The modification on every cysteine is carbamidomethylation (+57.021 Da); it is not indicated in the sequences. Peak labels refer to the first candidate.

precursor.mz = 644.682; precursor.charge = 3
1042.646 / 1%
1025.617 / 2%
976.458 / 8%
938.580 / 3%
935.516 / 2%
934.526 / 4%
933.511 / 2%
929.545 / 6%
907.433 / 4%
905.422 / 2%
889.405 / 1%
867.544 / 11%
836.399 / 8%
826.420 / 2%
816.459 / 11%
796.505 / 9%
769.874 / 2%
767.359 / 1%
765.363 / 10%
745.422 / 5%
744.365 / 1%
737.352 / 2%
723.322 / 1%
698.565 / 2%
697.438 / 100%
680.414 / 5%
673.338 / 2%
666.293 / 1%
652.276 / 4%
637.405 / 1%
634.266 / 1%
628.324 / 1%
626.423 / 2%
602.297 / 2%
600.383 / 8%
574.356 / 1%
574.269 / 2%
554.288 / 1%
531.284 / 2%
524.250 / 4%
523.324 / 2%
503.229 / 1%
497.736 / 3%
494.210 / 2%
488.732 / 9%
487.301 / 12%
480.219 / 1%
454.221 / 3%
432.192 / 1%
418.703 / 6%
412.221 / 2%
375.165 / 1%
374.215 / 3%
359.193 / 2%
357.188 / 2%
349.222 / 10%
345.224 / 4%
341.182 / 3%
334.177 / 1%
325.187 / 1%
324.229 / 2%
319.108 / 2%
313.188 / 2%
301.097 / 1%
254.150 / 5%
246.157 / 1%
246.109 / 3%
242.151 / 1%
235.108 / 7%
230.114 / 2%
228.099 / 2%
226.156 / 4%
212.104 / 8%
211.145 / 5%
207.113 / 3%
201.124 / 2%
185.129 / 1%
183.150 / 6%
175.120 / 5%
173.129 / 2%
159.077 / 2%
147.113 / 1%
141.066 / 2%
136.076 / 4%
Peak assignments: 175.120 (y1); 246.157 (y2); 374.215 (y3); 487.301 (y4); 600.383 (y5); 697.438 (y6); 349.222 (y6++); 796.505 (y7); 867.544 (y8); 938.580 (y9); 1025.617 (y10); 235.108 (b2); 334.177 (b3); 494.210 (b4); 652.276 (b6); 765.363 (b7); 836.399 (b8); 907.433 (b9); 357.188 (y3-NH3); 680.414 (y6-NH3); 634.266 (b6-H2O); 976.458 (b10-H2O); 207.113 (a2); 141.066 (internal SA-H2O); 159.077 (internal SA); 183.150 (internal PL-CO); 185.129 (internal AL); 211.145 (internal PL); 212.104 (internal AAS-H2O); 230.114 (internal AAS); 242.151 (internal LQ); 301.097 (internal CSA-H2O); 313.188 (internal LQA); 319.108 (internal CSA); 324.229 (internal PLL); 432.192 (internal CSAL); 523.324 (internal PLLQA); 136.076 (immonium Y)
Putative peptide: YAVCSALAASAAVPLLQAR, very strong, 99%
Molecular formula: C85H142N24O25S
Matched intensity: 68%
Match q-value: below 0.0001
Order not fixed by the main ion series: Y1-A2, S5-A6
Looks chimeric with: SGTLIATLADGLR (2+), giving 246.109 (b3); 345.224 (y3); 359.193 (b4); 745.422 (y7); 816.459 (y8); 929.545 (y9)

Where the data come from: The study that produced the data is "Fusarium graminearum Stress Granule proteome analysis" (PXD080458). The sample originates from Fusarium graminearum. The study characterises heat shock-induced stress granule-like structures in the wheat pathogen Fusarium graminearum, using purification followed by RNA-seq and proteomics. Proteins in the stress granule-enriched fraction were compared with whole-cell lysate under heat shock to find putative stress granule components, such as the mRNA export factor FgYra1. The sample: extract: stress granule-enriched fraction. The peptides result from digestion with trypsin. Recorded on Q Exactive.